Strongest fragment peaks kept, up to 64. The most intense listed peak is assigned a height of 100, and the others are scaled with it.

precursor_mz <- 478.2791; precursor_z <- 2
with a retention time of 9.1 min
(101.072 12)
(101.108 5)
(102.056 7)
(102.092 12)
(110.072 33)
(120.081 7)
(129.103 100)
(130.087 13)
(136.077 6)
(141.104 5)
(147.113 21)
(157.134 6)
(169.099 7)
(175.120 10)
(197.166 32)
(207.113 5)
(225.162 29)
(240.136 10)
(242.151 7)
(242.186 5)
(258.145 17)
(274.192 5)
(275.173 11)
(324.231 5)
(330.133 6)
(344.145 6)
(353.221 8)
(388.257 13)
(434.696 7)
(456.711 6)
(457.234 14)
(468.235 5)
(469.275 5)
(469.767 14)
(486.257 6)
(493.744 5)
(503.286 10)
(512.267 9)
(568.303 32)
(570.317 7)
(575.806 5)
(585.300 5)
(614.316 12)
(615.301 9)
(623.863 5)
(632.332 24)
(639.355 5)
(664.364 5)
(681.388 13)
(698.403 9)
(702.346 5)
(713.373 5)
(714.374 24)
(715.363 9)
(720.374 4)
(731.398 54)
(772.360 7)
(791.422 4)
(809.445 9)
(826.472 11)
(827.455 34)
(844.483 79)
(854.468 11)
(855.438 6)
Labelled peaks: none made
Best hit: no peptide assigned
Neutral mass: 954.544 Da

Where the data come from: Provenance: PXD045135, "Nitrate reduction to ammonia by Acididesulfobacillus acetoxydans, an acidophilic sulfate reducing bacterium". The sample was obtained from Acididesulfobacillus acetoxydans. Experimental condition: strain: DSM 29876; material: cells; medium: anoxic basal medium with glycerol and yeast extract; time: mid-exponential phase; treatment: nitrate as electron acceptor (20 mM nitrate). Cleaved with trypsin. The mass spectrometer used was Orbitrap Exploris 480, with HCD as the fragmentation method.